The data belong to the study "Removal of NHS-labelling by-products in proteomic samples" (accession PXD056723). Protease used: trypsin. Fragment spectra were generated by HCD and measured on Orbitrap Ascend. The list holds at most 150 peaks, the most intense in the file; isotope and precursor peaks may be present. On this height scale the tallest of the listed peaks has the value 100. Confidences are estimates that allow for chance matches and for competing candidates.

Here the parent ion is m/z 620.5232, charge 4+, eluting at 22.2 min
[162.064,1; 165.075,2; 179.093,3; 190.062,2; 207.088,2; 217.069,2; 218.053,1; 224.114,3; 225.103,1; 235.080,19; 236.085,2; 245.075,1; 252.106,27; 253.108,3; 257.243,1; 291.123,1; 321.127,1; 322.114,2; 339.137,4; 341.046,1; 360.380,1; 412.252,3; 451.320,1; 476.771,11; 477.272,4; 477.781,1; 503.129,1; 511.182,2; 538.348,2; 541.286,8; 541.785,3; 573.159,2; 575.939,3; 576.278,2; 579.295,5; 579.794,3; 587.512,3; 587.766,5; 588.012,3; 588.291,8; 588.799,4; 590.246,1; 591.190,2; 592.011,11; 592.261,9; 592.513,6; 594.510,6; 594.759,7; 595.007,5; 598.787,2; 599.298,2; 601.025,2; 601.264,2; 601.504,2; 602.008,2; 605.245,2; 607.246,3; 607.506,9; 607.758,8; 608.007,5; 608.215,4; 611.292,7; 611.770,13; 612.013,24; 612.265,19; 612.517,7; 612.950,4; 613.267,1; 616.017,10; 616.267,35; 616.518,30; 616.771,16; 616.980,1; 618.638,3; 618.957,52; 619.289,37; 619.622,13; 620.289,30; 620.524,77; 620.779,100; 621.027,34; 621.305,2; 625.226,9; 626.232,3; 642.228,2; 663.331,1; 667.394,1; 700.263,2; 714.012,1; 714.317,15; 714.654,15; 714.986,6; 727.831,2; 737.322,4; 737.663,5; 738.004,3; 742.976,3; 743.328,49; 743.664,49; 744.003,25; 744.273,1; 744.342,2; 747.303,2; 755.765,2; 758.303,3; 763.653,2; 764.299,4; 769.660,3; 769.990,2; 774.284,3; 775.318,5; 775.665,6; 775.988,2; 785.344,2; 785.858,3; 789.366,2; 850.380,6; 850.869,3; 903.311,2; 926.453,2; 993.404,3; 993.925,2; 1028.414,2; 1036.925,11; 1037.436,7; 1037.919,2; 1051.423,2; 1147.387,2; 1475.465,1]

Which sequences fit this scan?
NHSGNDERDEEDEERESK(+304.21) (very strong)

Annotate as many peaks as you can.
a2+ 224.114
b2-NH3+ 235.080
b2-NH3+ isotope 236.085
int(DE) 245.075
b2+ 252.106
b2+ isotope 253.108
b3-H2O+ 321.127
b3-NH3+ 322.114
b3+ 339.137
y4++ 412.252
y1+ 451.320
y5++ 476.771
y5++ isotope 477.272
y2+ 538.348
y6++ 541.286
y6++ isotope 541.785
y11+++ 575.939
y11+++ isotope 576.278
y17++++ 592.011
y17++++ isotope 592.261
y17++++ 2nd isotope 592.513
b6-NH3+ 608.215
precursor-H2O++++ 616.017
precursor-NH3++++ 616.267
precursor-NH3++++ isotope 616.518
precursor-NH3++++ 2nd isotope 616.771
precursor++++ 620.524
precursor++++ isotope 620.779
precursor++++ 2nd isotope 621.027
b6+ 625.226
b6+ isotope 626.232
y8++ 663.331
y3+ 667.394
y15+++ 714.317
y15+++ isotope 714.654
y15+++ 2nd isotope 714.986
y9++ 727.831
y16+++ 743.328
y16+++ isotope 743.664
y16+++ 2nd isotope 744.003
y16+++ 3rd isotope 744.342
b13-NH3++ 755.765
y10++ 785.344